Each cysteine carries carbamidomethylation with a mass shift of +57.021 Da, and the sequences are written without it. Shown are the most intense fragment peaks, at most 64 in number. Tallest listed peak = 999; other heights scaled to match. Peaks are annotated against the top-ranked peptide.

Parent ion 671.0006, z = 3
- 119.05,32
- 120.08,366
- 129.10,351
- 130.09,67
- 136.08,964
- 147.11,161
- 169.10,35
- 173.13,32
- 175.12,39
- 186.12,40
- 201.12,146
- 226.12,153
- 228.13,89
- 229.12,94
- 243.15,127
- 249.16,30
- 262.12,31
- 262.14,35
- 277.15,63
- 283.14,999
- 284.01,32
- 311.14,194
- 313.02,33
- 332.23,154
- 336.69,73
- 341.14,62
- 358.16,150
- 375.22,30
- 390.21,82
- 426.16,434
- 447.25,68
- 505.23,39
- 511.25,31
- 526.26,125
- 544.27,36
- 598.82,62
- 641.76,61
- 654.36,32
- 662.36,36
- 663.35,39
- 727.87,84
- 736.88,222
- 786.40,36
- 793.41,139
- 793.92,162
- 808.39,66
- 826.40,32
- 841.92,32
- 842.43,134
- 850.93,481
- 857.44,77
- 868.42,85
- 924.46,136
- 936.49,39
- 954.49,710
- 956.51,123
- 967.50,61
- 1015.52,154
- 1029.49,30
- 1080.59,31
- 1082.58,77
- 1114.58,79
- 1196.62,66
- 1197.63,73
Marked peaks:
120.08: immonium F
129.10: y_1-18
130.09: y_1-17
136.08: immonium Y
147.11: y_1
169.10: internal PA
186.12: internal GK
201.12: internal DL-28
226.12: internal PGA
229.12: internal DL
243.15: internal NK
262.12: internal FN
283.14: a_2
311.14: b_2
332.23: y_3
336.69: y_7^2
341.14: internal PGAD
358.16: internal DLE
390.21: internal FNK
426.16: b_3
447.25: y_4
526.26: internal PGADGK
598.82: y_12^2
654.36: y_7-18
663.35: y_13-18^2
727.87: y_14-18^2
736.88: y_14^2
786.40: y_8
793.41: y_15^2
793.92: y_15^2 iso1
841.92: y_16-18^2
850.93: y_16^2
857.44: y_9
924.46: y_17^2
936.49: y_10-18
954.49: y_10
1082.58: y_11
1196.62: y_12
1197.63: y_12 iso1
Match: YFDLEFNKPANPGADGKK
ID confidence: firm, 99%
PTMs: none; Chemical formula: C92H135N23O28; Calculated mass: 2009.9847 Da; Error: -2.3 ppm; Bonds covered: 13 of 17; Protein: DNA-directed primase/polymerase protein (PRIMPOL, Q96LW4); Protein positions: 112-129; Taxon: Homo sapiens

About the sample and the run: Sample origin: Homo sapiens. MS2 fragmentation method: HCD.